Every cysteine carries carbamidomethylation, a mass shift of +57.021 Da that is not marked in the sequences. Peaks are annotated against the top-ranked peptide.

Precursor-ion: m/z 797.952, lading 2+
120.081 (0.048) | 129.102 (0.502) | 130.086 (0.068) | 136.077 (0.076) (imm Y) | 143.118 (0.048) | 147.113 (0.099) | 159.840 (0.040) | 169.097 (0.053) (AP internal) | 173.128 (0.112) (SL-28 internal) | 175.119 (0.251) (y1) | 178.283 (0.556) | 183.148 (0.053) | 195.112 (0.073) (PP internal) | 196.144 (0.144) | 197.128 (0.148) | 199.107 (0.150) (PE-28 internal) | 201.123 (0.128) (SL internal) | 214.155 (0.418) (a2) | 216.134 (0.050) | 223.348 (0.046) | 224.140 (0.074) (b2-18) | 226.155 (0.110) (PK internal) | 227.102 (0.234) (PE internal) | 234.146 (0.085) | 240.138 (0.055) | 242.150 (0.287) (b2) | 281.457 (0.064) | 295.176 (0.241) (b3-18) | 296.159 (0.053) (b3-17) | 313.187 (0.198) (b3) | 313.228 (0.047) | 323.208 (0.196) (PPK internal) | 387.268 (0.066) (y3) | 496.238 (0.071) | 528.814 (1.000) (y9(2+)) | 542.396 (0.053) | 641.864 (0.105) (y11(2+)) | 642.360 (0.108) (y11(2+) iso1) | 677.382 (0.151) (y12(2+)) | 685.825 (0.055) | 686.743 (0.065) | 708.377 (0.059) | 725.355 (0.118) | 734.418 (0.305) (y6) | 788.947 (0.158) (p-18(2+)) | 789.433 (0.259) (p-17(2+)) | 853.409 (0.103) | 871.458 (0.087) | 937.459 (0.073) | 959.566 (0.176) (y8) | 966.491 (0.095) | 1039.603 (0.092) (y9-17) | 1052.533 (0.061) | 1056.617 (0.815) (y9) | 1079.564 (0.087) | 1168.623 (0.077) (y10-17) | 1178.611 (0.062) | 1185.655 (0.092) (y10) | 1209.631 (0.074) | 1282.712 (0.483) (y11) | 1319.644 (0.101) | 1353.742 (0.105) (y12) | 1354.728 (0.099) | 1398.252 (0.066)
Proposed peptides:
1) QIAPEPPKPYSLVR - 0.99
Modifications: none
Formula: C74H119N19O20
Calculated monoisotopic mass: 1593.8879 Da
Share of listed intensity explained: 66%
Cleavages seen: 8 of 13
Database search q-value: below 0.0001
From protein: Serine/arginine repetitive matrix protein 2 (Srrm2, Q8BTI8)
Protein positions: 162-175
Precursor neutral mass: 1593.889 Da

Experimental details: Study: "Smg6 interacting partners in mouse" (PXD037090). Organism of origin: Mus musculus. Digestion of the proteins employed trypsin. How were the spectra acquired? On LTQ Orbitrap Elite, using HCD.